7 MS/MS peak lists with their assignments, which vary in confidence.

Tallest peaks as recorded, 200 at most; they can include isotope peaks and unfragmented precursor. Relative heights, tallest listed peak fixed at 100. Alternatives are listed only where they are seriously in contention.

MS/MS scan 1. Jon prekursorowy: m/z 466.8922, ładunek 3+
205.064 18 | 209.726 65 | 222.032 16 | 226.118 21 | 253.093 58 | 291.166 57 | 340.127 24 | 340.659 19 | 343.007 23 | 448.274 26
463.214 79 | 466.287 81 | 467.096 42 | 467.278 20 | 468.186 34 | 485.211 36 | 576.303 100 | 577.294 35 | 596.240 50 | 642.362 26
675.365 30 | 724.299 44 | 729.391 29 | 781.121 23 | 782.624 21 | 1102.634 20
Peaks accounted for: y(3) +GSK 291.166; y(5) +GD 463.214; y(6) +L 576.303; y(7) +V 675.365; b(2) +DH 253.093; b(3) +S 340.127; b(5) +QQ 596.240; b(6) +Q 724.299
Proposed sequence: DHSQQQVLGDGSK 0.99
Calculated mass: 1397.6535 Da | Intensity explained: 44% | Cleavages seen: 7 of 12

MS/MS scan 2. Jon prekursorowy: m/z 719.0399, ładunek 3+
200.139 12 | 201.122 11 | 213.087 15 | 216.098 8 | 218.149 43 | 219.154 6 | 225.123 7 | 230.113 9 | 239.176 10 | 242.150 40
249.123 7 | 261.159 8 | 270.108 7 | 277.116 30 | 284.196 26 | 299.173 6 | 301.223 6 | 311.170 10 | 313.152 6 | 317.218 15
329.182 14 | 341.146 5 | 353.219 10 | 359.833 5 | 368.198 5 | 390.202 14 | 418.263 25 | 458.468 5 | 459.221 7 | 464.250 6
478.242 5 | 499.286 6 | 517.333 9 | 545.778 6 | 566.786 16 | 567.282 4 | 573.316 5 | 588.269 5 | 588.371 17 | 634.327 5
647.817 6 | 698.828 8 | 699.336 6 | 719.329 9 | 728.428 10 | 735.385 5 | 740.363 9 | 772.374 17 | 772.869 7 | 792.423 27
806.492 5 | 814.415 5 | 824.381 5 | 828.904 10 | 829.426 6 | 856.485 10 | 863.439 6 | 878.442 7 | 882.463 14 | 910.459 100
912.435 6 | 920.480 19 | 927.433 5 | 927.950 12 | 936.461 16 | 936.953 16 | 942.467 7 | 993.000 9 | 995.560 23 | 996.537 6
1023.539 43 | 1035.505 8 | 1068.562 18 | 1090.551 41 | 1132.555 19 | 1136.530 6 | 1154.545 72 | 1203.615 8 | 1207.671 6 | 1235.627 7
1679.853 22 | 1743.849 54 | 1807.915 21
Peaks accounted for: y(2) +AK 218.149; y(3) +V 317.218; y(4) +T 418.263; y(5) +V 517.333; y(6) +A 588.371; y(7) 2+ +M(+15.99) 368.198; y(8) +G 792.423; y(10) +GA 920.480; y(11) +D 1035.505; y(12) +P 1132.555; y(12) 2+ 566.786; y(14) 2+ +E(+21.98)L 698.828; y(15) 2+ +F 772.374; y(16) 2+ +L 828.904; y(17) +S 1743.849; y(18) 2+ +Q 936.461; y(19) 2+ +I 993.000; b(3) +GLI 284.196; b(5) +QS 499.286; b(8) +LFE(+21.98) 910.459; b(9) +L 1023.539; b(11) +PD 1235.627; y(2)-H2O 200.139; y(2)-NH3 201.122; y(8)-CH4SO 728.428; y(10)-CH4SO 856.485; y(12)-CH4SO 1068.562; y(17)-CH4SO 1679.853; y(17)-H2O 2+ 863.439; y(18)-CH4SO 1807.915; y(18)-NH3 2+ 927.950; a(8) 882.463; int PD 213.087; int QS 216.098; int IQ 242.150; int LF 261.159; int PDG 270.108; int IQS-H2O 311.170; int IQS 329.182; int PDGA 341.146; y(2) M+1 219.154; y(14) 2+ M+1 699.336; y(15) 2+ M+1 772.869
Proposed sequence: GLIQSLFELPDGAGM(+15.99)AVTVAK with a sodium ion in place of a proton (+21.982 Da); the site is not settled 0.90

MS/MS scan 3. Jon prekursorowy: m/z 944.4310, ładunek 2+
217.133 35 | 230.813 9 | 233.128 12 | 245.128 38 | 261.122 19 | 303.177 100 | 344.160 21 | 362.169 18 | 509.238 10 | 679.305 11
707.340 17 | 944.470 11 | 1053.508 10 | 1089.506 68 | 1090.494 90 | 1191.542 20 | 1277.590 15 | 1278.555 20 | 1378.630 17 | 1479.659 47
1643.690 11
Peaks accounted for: y(2) +QR 303.177; y(6) 707.340; y(10) 1089.506; y(12) +ST 1277.590; y(13) +T 1378.630; b(2) +FP 245.128; b(4) +YT 509.238; b(6)-H2O 679.305; a(2) 217.133; int PY-CO 233.128; int PY 261.122; int PYT-H2O 344.160; int PYT 362.169
Proposed sequence: FPYTTSTPGNNFAADQR picked at isotope +1 0.40 / FPYTTSTPGNN(+0.98)FAADQR 0.35 / FPYTTSTPGN(+0.98)NFAADQR 0.10

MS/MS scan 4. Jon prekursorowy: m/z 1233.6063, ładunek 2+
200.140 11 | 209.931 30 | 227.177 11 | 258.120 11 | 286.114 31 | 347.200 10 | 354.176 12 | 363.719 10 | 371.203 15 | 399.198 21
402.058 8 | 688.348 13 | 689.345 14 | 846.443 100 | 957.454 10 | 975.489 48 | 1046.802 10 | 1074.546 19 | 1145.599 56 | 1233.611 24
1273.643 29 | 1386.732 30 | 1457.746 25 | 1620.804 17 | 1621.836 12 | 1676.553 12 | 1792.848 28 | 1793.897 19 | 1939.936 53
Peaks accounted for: y(3) +TAR 347.200; y(7) 846.443; y(8) +E 975.489; y(9) +V 1074.546; y(10) +A 1145.599; y(11) +Q 1273.643; y(12) +L 1386.732; y(13) +A 1457.746; y(14) +Y 1620.804; y(16) +GD 1792.848; y(17) +F 1939.936; b(3) +GNN 286.114; b(4) +I 399.198; a(3) 258.120; a(4) 371.203
Proposed sequence: GNNIQFGDYALQAVEPSW(+15.99)ITAR 0.65 / GNNIQFGDYALQAVEP(+15.99)SWITAR 0.10
The peaks do not settle the modification site.

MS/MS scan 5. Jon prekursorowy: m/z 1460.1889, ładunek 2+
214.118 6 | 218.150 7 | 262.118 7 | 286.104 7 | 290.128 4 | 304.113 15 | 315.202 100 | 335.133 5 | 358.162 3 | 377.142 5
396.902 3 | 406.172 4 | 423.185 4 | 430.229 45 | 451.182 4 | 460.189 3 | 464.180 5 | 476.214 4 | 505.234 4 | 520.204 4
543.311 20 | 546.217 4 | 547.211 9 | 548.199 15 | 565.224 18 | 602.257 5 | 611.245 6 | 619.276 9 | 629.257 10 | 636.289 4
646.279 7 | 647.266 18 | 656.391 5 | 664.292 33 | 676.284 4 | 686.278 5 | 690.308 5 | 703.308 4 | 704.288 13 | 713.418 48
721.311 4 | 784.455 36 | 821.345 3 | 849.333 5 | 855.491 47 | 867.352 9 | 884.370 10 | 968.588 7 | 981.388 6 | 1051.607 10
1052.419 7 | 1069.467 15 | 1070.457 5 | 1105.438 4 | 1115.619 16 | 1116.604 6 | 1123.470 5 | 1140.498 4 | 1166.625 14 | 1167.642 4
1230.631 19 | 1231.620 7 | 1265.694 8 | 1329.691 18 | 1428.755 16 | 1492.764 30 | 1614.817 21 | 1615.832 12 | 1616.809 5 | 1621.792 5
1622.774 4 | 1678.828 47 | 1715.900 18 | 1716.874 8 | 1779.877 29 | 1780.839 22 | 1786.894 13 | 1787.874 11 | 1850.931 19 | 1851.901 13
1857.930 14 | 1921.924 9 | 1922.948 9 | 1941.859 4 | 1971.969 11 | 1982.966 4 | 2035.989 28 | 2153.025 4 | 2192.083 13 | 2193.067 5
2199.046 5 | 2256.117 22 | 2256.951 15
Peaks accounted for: y(2) +AK 218.150; y(3) +P 315.202; y(4) +D 430.229; y(5) +I 543.311; y(6) +I 656.391; y(7) +G 713.418; y(8) +A 784.455; y(9) +A 855.491; int EDL 358.162; int YN(+0.98)AT 451.182
Proposed sequence: SANFSMGYN(+0.98)ATTGQYEDLIAAGIIDPAK 0.45 / SAN(+0.98)FSMGYNATTGQYEDLIAAGIIDPAK 0.30 / SANFSMGYNATTGQ(+0.98)YEDLIAAGIIDPAK 0.10

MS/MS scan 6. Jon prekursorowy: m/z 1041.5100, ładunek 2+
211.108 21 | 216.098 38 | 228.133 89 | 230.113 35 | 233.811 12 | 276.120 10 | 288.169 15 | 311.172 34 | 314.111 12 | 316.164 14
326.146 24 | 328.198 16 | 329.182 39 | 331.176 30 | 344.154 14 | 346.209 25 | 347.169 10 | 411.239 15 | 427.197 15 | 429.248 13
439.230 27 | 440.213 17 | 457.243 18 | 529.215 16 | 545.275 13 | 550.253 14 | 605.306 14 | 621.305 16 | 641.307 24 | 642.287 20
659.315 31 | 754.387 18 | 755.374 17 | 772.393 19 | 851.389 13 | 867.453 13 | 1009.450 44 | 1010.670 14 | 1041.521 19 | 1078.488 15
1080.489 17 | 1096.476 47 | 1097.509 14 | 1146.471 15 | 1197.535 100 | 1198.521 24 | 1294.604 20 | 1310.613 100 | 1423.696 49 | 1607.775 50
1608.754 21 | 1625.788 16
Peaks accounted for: no assignments
Proposed sequence: not identified

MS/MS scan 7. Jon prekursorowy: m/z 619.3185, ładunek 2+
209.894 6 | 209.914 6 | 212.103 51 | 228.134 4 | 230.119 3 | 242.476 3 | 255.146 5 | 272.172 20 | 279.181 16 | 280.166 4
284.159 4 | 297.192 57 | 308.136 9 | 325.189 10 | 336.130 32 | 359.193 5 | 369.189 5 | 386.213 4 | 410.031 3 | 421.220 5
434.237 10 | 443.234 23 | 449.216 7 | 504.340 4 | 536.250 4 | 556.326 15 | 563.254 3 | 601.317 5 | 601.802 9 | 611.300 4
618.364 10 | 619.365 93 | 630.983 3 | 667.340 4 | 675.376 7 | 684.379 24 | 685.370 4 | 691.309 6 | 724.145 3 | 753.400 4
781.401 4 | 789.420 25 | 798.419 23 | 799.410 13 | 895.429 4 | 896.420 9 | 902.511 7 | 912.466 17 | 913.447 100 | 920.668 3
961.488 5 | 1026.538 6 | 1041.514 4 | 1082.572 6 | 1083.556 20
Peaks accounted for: y(2) +PR 272.172; y(3) +N 386.213; y(4) +G 443.234; y(5) +L 556.326; y(6) +Q 684.379; y(7) +N(+0.98) 799.410; y(8) +N 913.447; y(9) +I 1026.538; y(10) +G 1083.556; b(3) +GPG 212.103; b(4) +I 325.189; y(2)-NH3 255.146; y(3)-NH3 369.189; y(6)-NH3 667.340; y(8)-NH3 896.420; b(5)-H2O 421.220; b(6)-H2O 536.250; a(4) 297.192; int IN 228.134
Proposed sequence: GPGINN(+0.98)QLGNPR 0.65 / GPGIN(+0.98)NQLGNPR 0.30
The peaks do not settle the modification site.

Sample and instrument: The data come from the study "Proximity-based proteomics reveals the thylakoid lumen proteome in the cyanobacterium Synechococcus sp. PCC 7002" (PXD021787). Species in the dataset: Synechococcus sp. and Picosynechococcus sp. PCC 7002. APEX2 proximity labelling was used to map the thylakoid lumen proteome of the cyanobacterium Synechococcus sp. PCC 7002. Biotinylated proteins from cells expressing lumen-targeted PsbU-APEX2 were compared with those from cells expressing cytoplasmic GFP-APEX2 (two independent samples each) by label-free proteomics. Cleaved with trypsin. The measurements were made on Q Exactive HF-X. The peak lists were processed by MaxQuant, which moves fragments of known charge to their 1+ m/z.